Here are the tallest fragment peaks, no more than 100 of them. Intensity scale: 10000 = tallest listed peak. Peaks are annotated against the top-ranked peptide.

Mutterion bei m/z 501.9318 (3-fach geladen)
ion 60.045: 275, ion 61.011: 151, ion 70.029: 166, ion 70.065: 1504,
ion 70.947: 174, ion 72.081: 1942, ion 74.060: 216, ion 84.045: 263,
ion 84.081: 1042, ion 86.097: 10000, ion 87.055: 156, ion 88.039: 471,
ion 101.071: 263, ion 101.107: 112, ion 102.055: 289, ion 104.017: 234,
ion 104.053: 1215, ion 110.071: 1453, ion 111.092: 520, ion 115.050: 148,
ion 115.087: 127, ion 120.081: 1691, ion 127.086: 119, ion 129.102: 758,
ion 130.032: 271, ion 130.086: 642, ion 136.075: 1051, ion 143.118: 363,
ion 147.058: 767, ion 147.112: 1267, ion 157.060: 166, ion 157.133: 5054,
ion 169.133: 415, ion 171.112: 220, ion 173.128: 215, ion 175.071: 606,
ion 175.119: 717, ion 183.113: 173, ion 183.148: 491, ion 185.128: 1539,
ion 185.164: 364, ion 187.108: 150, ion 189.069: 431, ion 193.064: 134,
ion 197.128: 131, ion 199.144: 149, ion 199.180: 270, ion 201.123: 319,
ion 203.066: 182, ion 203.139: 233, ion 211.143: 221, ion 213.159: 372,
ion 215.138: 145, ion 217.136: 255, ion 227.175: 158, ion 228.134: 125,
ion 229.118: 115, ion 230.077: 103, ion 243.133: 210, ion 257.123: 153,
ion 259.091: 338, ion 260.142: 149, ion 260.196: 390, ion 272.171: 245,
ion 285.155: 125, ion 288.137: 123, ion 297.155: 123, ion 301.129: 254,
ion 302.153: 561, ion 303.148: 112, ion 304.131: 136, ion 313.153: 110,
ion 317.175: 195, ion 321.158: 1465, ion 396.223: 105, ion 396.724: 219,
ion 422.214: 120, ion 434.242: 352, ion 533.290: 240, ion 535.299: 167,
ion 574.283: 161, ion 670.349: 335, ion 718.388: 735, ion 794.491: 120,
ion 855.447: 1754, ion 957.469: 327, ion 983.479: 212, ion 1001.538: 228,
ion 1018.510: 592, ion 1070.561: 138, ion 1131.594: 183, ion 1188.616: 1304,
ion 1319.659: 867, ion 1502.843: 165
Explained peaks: V immonium (72.081); y1 2+ (74.060); Q-NH3 immonium (84.045); K-NH3 immonium (84.081); L/I immonium (86.097); Q immonium (101.071); K immonium (101.107); M immonium (104.053); H immonium (110.071); y1-H2O (129.102); y1-NH3 (130.086); Y immonium (136.075); int GL-CO (143.118); y1 (147.112); a2 (157.133); int GL (171.112); b2 (185.128); int VL-CO (185.164); int MG (189.069); int VL (213.159); int QV (228.134); int LC(pam)-CO (260.142); int GQV (285.155); int LC(pam) (288.137); int YH (301.129); int LMG (302.153); y2-H2O (303.148); y2-NH3 (304.131); y2 (321.158); b8 2+ (422.214); y3 (434.242); y6 (718.388); y7 (855.447); y8 (1018.510); y9 (1131.594); y10 (1188.616); y11 (1319.659)
Rank 1: ALMGLYHGQVLC(pam)K, 99%
Calculated monoisotopic mass: 1502.7738 Da | Precursor mass error: -0.1 ppm | Share of listed intensity explained: 69% | Bonds covered: 10 of 12 | Protein: Trifunctional enzyme subunit alpha, mitochondrial (HADHA, P40939) | Position in protein: 338-350 | Taxon: Homo sapiens

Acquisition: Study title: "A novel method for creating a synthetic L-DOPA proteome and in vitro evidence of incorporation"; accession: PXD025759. The sample under study is from Homo sapiens. The peptides come from proteins digested with trypsin. The instrument in this experiment was Q Exactive.